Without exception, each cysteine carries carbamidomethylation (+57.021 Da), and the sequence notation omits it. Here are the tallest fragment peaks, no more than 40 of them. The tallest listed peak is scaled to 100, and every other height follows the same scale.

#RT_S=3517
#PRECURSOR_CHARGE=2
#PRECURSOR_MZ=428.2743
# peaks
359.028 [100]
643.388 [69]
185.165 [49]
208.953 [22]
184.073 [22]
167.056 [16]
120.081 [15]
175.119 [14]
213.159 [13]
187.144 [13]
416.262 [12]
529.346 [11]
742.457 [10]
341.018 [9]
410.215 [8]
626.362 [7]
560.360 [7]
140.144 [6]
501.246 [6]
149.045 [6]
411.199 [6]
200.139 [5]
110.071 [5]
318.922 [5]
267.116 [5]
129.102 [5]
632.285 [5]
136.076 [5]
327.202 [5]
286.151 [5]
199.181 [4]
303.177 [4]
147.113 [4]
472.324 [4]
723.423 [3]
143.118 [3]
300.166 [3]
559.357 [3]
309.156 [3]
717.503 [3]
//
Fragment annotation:
175.119,y1 +R
303.177,y2 +Q
416.262,y3 +L
529.346,y4 +L
643.388,y5 +N
742.457,y6 +V
213.159,b2 +LV
327.202,b3 +N
286.151,y2-NH3
626.362,y5-NH3
185.165,a2
Rank 1: LVNLLQR (confident)
Formula: C38H70N12O10
Mass error: +0.3 ppm
Matched intensity: 40%
Bond coverage: 6 of 6
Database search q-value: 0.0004
Protein match: Uncharacterized conserved protein (A0A0F7ST30)
Location: 452-458
Species: Phaffia rhodozyma
Precursor neutral mass: 854.534 Da
Residues the ladder does not order: none

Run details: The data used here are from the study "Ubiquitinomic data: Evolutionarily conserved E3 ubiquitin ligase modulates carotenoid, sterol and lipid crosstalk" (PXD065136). Sample species: Phaffia rhodozyma. Conditions of this sample: strain: CBS 6938; material: cells; time: 12 h culture; extract: K-ε-GG ubiquitin remnant peptide enrichment. Proteolysis was carried out with trypsin. Instrument = Q Exactive HF-X; fragmentation = HCD.